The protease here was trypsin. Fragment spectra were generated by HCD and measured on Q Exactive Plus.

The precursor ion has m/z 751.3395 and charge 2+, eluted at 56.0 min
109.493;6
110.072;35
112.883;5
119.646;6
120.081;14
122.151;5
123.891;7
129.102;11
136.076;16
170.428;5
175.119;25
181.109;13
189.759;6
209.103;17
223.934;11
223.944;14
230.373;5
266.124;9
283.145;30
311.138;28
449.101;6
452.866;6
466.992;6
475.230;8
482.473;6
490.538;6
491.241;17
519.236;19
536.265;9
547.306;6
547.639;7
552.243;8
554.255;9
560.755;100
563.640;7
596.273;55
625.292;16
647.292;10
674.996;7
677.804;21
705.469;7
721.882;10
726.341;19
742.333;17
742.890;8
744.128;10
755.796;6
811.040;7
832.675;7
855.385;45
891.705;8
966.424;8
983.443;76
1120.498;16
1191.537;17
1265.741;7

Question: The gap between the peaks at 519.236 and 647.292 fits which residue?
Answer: The difference is 128.056, which corresponds to glutamine (Q), residue mass 128.059.

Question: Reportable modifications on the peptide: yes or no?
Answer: No reportable modification.

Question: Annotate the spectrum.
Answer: y1 +R (175.119), y4 +SYE (554.255), y5 +A (625.292), y6 +T (726.341), y7 +E (855.385), y8 +Q (983.443), y9 +H (1120.498), y9(2+) (560.755), y10 +A (1191.537), y10(2+) (596.273), y11(2+) +Y (677.804), b2 +FY (311.138), b4 +AH (519.236), b5 +Q (647.292), y8-NH3 (966.424), y9-NH3(2+) (552.243), a2 (283.145), a4 (491.241), parent-H2O(2+) (742.333), int AH-CO (181.109), int AH (209.103), int HQ (266.124), imm. H (110.072), imm. F (120.081), imm. Y (136.076)

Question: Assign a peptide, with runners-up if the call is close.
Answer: FYAHQETASYER [99%]

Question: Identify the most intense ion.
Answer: The peak at m/z 560.755 belongs to y9(2+), i.e. the last 9 residues (HQETASYER), charge 2+.